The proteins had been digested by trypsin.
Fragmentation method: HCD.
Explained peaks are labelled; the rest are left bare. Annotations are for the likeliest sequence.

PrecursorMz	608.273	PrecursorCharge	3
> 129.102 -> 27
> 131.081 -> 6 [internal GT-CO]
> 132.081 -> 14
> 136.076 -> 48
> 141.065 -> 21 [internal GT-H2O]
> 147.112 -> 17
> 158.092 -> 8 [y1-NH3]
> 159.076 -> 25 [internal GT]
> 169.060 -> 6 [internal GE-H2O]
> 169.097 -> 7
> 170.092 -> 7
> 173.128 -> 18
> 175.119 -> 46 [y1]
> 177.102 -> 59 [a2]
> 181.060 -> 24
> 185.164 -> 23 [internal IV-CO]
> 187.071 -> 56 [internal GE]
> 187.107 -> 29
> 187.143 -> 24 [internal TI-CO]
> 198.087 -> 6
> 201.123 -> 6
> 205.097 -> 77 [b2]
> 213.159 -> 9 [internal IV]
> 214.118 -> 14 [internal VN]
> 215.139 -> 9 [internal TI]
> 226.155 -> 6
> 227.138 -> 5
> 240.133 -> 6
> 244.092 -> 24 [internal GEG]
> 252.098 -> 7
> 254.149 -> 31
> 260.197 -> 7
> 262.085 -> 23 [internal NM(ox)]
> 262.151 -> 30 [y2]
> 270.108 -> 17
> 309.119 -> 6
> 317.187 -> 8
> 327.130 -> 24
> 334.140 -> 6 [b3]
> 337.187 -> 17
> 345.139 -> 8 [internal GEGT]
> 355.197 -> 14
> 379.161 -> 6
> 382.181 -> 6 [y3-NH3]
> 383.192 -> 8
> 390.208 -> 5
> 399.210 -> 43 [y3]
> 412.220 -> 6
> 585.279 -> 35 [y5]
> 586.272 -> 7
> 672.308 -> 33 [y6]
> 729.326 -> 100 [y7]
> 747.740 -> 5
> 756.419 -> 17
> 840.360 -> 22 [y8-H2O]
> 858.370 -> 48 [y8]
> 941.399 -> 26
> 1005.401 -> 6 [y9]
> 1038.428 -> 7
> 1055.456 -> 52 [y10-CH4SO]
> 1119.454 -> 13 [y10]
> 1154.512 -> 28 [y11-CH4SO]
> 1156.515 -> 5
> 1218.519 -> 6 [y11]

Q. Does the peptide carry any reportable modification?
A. Yes, the peptide bears oxidation on M9.

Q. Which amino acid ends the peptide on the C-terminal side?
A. The residue is arginine (R).

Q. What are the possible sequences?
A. FGEGTIVNM(ox)EGSGEHSR
Match probability: 0.99

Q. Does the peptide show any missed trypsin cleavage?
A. No missed cleavages.